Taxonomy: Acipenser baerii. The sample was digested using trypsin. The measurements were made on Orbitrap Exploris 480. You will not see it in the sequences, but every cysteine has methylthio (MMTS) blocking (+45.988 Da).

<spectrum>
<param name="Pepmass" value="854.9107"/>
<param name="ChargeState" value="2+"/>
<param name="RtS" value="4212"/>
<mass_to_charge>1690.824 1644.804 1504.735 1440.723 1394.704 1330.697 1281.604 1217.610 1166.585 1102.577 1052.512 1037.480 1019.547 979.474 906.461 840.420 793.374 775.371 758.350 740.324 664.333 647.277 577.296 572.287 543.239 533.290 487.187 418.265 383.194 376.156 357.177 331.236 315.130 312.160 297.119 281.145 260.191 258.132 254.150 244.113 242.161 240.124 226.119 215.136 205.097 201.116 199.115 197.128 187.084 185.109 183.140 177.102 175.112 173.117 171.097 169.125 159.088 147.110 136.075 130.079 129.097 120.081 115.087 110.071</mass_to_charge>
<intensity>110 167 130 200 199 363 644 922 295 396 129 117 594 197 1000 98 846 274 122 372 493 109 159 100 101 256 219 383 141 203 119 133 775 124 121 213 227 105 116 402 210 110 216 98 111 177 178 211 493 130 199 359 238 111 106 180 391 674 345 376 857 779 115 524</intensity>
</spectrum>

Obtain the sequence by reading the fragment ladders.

Precursor m/z 854.9107 at 2+ works out to 1707.807 Da neutral mass.

y ladder as read from the C-terminus, with water plus a proton (19.018) as the base:
y 331.236: +312.218 = a mass that would fit R + R
y 418.265: +87.029 = S
y 533.290: +115.025 = D
y 664.333: +131.043 = M
y 793.374: +129.041 = E
y 906.461: +113.087 = L/I
y 1019.547: +113.086 = L/I
y 1166.585: +147.038 = M(+15.99)
y 1281.604: +115.019 = D
y 1394.704: +113.100 = L/I
From the last y ion to the whole peptide (MH+): 314.11 = unidentified residues

Series: b; read from: N-terminus; start: a proton (1.007):
b 315.130: +314.123 = a gap consistent with Q + W
b 543.239: +228.109 = a gap consistent with D + L/I, or E + V, or M + P

What the steps support is [314.123 Da]LDM[Oxidation]LLEMDS[312.218 Da]; they leave the rest open. Read L as L or I.

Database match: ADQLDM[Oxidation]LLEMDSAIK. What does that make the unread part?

314.123 Da is ADQ, whose residues add up to 314.123.
312.218 Da is AIK, whose residues add up to 312.216.
The peptide's calculated mass is 1707.806 Da.

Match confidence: 0.99
Annotated peaks: 906.461 [y8+]; 1217.610 [y11-CH4SO+]; 793.374 [y7+]; 315.130 [b3+]; 1281.604 [y11+]; 1019.547 [y9+]; 664.333 [y6+]; 1102.577 [y10-CH4SO+]; 418.265 [y4+]; 1330.697 [y12-CH4SO+]; 1166.585 [y10+]; 775.371 [y7-H2O+]; 533.290 [y5+]; 376.156 [internal LDM[Oxidation]]; 1394.704 [y12+]; 331.236 [y3+]; 1504.735 [y13-H2O+]; 297.119 [b3-H2O+]; 357.177 [internal DQL]; 543.239 [b5+]